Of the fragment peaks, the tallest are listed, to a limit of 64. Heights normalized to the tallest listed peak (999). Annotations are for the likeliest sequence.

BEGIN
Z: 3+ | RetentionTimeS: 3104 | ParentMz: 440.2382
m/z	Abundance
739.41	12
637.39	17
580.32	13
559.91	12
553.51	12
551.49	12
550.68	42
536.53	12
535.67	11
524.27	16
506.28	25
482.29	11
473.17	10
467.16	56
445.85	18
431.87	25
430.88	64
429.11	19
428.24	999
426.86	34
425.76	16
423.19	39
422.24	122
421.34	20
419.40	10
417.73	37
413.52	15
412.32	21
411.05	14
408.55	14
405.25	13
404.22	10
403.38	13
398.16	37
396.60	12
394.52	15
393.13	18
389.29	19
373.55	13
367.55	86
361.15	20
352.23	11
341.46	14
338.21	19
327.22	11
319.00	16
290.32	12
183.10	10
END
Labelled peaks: y7++ at 398.16 | b9-H2O++ at 417.73 | b9++ at 426.86 | y3+ at 467.16 | b5-H2O+ at 506.28
Plausible peptides:
- EAPIIGTGIEYR (prob. 0.90)
Mods: none; Formula: C59H95N15O19; Precursor error: -0.1 ppm; Bond coverage: 2 of 11

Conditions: Sample origin: Clostridioides difficile 050-P50-2011. The peptides come from proteins digested with trypsin. Instrument: LTQ Orbitrap Elite (fragmentation by CID). Fragment tolerance: 0.5 m/z.